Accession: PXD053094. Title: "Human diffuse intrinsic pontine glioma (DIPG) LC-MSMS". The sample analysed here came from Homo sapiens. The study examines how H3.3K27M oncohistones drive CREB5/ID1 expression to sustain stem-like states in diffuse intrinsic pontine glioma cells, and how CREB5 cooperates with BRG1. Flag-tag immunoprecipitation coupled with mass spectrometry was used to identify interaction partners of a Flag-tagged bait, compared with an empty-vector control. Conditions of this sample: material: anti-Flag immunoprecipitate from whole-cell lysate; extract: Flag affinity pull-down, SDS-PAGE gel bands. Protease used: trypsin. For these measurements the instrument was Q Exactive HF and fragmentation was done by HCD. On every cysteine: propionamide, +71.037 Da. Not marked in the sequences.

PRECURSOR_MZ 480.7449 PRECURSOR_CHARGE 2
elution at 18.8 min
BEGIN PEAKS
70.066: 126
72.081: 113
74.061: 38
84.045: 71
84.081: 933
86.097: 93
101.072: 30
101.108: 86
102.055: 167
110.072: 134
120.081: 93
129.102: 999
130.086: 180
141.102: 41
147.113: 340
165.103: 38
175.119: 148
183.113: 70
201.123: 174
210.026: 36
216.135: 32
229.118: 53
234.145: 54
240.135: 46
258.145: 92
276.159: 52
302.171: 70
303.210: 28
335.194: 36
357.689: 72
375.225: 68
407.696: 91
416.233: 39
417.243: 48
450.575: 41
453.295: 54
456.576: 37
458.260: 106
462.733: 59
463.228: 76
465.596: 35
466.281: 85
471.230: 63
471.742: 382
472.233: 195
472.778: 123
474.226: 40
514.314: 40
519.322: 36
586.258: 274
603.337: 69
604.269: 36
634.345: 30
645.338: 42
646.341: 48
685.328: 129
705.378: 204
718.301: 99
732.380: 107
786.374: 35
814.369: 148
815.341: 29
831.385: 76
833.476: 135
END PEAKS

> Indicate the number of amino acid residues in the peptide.
8 amino acid residues.

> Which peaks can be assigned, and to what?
{"y1-H2O": 129.102, "K-NH3 immonium": 84.081, "y1": 147.113, "b5": 586.258, "y1-NH3": 130.086, "E immonium": 102.055, "b7": 814.369, "b6": 685.328, "V immonium": 72.081, "y2-H2O": 258.145, "K immonium": 101.108, "E-H2O immonium": 84.045, "y3": 375.225, "b4": 471.230, "y2": 276.159, "a7": 786.374, "a1": 101.072}

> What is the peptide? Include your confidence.
* QRDADVEK (0.98)

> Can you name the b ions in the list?
b4, b5, b6 and b7.

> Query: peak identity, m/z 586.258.
At m/z 586.258: b5, corresponding to the first 5 residues (QRDAD), charge 1+.